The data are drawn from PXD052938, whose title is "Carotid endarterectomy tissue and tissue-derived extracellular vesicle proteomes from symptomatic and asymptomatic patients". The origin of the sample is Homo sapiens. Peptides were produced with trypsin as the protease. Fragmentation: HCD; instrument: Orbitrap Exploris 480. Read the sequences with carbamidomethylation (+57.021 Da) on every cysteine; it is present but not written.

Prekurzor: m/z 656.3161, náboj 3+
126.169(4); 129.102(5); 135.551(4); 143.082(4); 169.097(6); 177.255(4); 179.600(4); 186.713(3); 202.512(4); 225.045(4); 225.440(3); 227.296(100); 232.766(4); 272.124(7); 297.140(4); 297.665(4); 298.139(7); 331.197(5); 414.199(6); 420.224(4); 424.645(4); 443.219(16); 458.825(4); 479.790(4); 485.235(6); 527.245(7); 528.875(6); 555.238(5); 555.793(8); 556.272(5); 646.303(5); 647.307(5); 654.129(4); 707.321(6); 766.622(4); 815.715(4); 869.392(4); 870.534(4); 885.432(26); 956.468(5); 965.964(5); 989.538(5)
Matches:
* AAEAAAAPAESAAPAAGEEPSK - 90%
Elemental formula: C82H131N23O33 | Calculated mass: 1965.9280 Da | Precursor error: -0.8 ppm | Explained intensity: 33% | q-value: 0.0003 | Source protein: Brain acid soluble protein 1 (BASP1, P80723) | Location: 122-143 | Species: Homo sapiens | Residues the ladder does not order: P8-A12, P14-A16, G17-E19, P20-K22
Explained peaks: y_3 331.197; y_6 646.303; y_9 885.432; y_9++ 443.219; y_10 956.468; b_2 143.082; b_3 272.124; b_5 414.199; b_6 485.235; b_7 556.272; y_1-H2O 129.102; PAE internal 298.139; PAESAA internal 527.245; PAAGEE internal 555.238